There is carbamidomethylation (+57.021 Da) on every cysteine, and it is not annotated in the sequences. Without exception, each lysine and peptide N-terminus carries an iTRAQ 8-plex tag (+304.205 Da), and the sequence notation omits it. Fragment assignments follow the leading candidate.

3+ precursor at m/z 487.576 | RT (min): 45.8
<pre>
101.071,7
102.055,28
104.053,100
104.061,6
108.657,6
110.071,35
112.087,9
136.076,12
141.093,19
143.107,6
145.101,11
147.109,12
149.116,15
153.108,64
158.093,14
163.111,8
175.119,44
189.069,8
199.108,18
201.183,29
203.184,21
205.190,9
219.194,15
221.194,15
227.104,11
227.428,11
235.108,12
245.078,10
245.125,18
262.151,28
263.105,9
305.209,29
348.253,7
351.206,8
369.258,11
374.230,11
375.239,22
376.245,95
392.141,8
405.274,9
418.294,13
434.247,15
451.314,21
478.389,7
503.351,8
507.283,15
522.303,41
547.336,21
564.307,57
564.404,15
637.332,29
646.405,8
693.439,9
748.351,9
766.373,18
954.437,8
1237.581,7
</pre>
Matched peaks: 175.119: y1, 262.151: y2, 375.239: y3, 522.303: y4, 637.332: y5, 766.373: y6, 954.437: y8, 376.245: b1, 507.283: b2, 564.307: b3, 158.093: y1-NH3, 245.125: y2-NH3, 748.351: y6-H2O, 348.253: a1, 189.069: int MG, 235.108: int DF-CO, 245.078: int ED, 263.105: int DF, 102.055: imm. E, 104.053: imm. M, 112.087: imm. R-NH3
Rank 1: AMGMEDFISR
Conf.: secure
Share of listed intensity explained: 52%; Bonds covered: 9 of 9; Observed mass: 1459.706 Da

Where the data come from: The biological material was derived from Capra hircus. Sample details: strain: Anhui white goat; material: ovary; itraq mix: prepubertal and pubertal ovaries. Digestion: trypsin. These spectra were measured on Q Exactive HF.